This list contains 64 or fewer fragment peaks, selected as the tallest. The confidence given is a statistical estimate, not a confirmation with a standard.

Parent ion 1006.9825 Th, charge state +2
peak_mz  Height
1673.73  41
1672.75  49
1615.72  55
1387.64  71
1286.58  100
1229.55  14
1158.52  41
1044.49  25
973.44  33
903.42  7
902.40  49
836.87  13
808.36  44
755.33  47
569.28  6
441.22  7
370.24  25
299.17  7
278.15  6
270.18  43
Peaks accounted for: b(3) 270.18 | y(2) 278.15 | y(3) 441.22 | y(4) 569.28 | y(6) 755.33 | y(15)^2+ 808.36 | y(16)^2+ 836.87 | y(7) 902.40 | y(8) 973.44 | y(9) 1044.49 | y(10) 1158.52 | y(11) 1229.55 | y(12) 1286.58 | y(13) 1387.64 | y(15) 1615.72 | y(16) 1672.75
Plausible peptides: {"IGVAGPMTGANAAFGEQYMK": 0.99}
Intensity explained: 88%
Backbone bonds with an ion: 14 of 19
Organism: Pseudomonas putida
Precursor neutral mass: 2011.950 Da
Order not fixed by the main ion series: I1-V3, P6-M7, G15-E16, M19-K20

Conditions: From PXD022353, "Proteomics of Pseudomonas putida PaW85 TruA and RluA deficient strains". Sample species: Pseudomonas putida KT2440. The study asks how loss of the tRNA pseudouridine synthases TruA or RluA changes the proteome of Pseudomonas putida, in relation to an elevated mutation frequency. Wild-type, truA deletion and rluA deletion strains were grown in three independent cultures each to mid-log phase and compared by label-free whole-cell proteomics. Sample conditions: strain: PaW85 (KT2440 isogenic); material: whole cells; genotype: truA deletion; medium: M9 glucose + casamino acids; time: mid-log phase. Digestion of the proteins employed trypsin. Which instrument? LTQ Orbitrap XL.